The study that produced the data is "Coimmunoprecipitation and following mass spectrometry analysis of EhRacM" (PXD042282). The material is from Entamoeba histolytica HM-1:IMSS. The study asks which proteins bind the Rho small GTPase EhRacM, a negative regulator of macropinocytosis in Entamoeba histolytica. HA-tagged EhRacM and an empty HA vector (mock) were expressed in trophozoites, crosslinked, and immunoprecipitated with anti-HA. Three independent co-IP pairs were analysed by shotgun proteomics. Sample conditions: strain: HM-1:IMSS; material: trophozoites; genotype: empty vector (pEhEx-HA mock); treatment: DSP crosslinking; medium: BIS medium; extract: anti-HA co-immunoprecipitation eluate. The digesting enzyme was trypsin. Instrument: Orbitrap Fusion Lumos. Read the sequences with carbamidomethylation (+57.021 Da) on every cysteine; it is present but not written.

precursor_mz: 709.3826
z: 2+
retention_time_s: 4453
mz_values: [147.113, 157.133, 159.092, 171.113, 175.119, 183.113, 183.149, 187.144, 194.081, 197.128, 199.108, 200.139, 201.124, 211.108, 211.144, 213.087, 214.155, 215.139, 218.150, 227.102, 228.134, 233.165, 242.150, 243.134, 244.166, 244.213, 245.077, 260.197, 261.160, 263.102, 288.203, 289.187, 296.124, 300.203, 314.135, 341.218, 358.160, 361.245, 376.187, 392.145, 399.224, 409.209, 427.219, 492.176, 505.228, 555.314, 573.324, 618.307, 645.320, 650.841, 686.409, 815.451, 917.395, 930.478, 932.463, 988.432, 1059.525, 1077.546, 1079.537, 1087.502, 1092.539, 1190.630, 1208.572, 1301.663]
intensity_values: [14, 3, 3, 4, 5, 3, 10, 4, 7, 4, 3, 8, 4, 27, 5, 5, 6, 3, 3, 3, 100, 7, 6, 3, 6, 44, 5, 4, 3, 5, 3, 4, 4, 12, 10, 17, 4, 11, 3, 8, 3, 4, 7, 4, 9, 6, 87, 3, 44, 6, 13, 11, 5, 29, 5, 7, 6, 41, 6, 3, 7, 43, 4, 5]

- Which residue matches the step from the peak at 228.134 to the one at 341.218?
  The two peaks differ by 113.084; this matches leucine or isoleucine (L/I), residue mass 113.084.

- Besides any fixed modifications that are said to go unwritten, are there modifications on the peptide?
  None.

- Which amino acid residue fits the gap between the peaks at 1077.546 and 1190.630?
  That is a gap of 113.084, so it matches leucine or isoleucine (L/I) (residue mass 113.084).

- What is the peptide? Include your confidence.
  VQLFDEIPDTLK
Posterior probability: 0.99

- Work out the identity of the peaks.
  147.113 → y1
183.149 → int IP-CO
187.144 → int TL-CO
197.128 → int TL-H2O
200.139 → a2
211.108 → b2-NH3
211.144 → int IP
213.087 → int PD
214.155 → int QL-CO
215.139 → int TL
228.134 → b2
233.165 → int LF-CO
242.150 → int QL
243.134 → int EI
245.077 → int DE
260.197 → y2
261.160 → int LF
263.102 → int FD
296.124 → int PDT-H2O
314.135 → int PDT
341.218 → b3
358.160 → int DEI
361.245 → y3
376.187 → int LFD
392.145 → int FDE
399.224 → y7-H2O++
427.219 → int IPDT
505.228 → int LFDE
555.314 → y5-H2O
573.324 → y5
650.841 → y11-H2O++
686.409 → y6
815.451 → y7
930.478 → y8
1077.546 → y9
1190.630 → y10
1301.663 → y11-NH3

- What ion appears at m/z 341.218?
  The peak at m/z 341.218 comes from b3, that is, the first 3 residues (VQL), charge 1+.